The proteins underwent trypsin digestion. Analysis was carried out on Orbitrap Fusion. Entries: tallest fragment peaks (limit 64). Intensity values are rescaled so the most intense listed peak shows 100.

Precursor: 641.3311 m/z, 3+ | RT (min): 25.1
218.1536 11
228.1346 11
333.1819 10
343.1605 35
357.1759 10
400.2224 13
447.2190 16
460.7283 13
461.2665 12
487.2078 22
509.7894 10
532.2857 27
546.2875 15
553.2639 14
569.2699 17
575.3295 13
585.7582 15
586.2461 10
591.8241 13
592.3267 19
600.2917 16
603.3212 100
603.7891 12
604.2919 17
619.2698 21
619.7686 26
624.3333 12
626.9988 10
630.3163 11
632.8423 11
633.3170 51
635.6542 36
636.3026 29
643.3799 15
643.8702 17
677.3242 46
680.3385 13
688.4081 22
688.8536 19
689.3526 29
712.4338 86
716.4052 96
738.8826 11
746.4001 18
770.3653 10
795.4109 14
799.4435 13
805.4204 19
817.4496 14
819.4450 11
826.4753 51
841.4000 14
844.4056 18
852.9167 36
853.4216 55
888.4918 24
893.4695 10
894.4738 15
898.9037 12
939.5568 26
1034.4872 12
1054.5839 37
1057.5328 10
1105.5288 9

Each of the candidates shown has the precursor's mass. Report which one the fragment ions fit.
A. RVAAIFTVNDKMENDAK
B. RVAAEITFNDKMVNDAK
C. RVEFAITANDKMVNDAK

C, namely RVEFAITANDKMVNDAK.

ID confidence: firm
Marked peaks: y2 at 218.1536, y3 at 333.1819, y4 at 447.2190, y5 at 546.2875, y6 at 677.3242, y7 at 805.4204, y8^2 at 460.7283, y9 at 1034.4872, y10 at 1105.5288, y10^2 at 553.2639, y11^2 at 603.7891, b4 at 532.2857, b5 at 603.3212, b6 at 716.4052, b7 at 817.4496, b8 at 888.4918, b12^2 at 688.8536, b14^2 at 795.4109, b15^2 at 852.9167, b7-H2O at 799.4435, b7-H2O^2 at 400.2224, b12-NH3^2 at 680.3385, b15-NH3^2 at 844.4056, a5 at 575.3295, a6 at 688.4081, prec-NH3^3 at 635.6542, y11^2 isotope at 604.2919, b12^2 isotope at 689.3526, b15^2 isotope at 853.4216